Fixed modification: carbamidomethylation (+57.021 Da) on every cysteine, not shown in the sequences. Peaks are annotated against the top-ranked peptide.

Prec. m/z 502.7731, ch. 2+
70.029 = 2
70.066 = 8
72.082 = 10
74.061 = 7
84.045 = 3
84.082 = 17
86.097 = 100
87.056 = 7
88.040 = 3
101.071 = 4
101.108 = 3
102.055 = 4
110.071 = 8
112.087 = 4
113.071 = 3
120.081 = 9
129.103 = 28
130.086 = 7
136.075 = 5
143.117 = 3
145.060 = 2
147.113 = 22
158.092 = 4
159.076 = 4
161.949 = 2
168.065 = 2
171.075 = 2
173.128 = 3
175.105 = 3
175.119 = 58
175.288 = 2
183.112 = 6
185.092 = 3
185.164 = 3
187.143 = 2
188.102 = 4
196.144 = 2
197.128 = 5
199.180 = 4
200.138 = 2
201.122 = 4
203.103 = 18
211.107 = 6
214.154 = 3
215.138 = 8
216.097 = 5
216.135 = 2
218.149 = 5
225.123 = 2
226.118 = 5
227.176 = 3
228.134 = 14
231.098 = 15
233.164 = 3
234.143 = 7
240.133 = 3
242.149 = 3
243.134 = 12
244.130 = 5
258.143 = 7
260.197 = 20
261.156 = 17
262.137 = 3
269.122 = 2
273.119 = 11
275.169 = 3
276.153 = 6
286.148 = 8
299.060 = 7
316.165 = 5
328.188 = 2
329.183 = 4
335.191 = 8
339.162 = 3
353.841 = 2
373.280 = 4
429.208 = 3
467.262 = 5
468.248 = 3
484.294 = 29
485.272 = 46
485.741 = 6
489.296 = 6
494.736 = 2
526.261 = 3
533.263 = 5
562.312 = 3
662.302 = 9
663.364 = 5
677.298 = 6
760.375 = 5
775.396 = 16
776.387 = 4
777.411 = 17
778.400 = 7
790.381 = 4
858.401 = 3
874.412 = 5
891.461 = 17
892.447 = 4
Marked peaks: [(86.097, "immonium L/I"), (129.103, "y1-H2O+"), (147.113, "y1+"), (777.411, "y7+"), (891.461, "y8+"), (84.082, "immonium K-NH3"), (228.134, "b2+"), (335.191, "y3+"), (234.143, "y2+"), (74.061, "immonium T"), (87.056, "immonium N"), (130.086, "y1-NH3+"), (211.107, "b2-NH3+"), (874.412, "y8-NH3+"), (663.364, "y6+"), (760.375, "y7-NH3+"), (329.183, "TNL internal"), (562.312, "y5+"), (101.108, "immonium K"), (200.138, "a2+"), (216.135, "y2-H2O+")]
ID: INNTNLTSK
ID confidence: 99%
Modified residues: none | Molecular formula: C41H73N13O16 | Calculated mass: 1003.5298 Da | Precursor error: +1.8 ppm | Share of listed intensity explained: 35% | Organism: Saccharomyces cerevisiae

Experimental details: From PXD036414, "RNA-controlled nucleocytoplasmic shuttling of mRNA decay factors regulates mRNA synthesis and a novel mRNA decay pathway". The sample originates from Saccharomyces cerevisiae. Sample conditions: treatment: anti-FLAG pull-down (bait Xrn1-FLAG); extract: SDS-PAGE in-gel tryptic digest. The digesting enzyme was trypsin. The mass spectrometer used was Q Exactive, with HCD as the fragmentation method.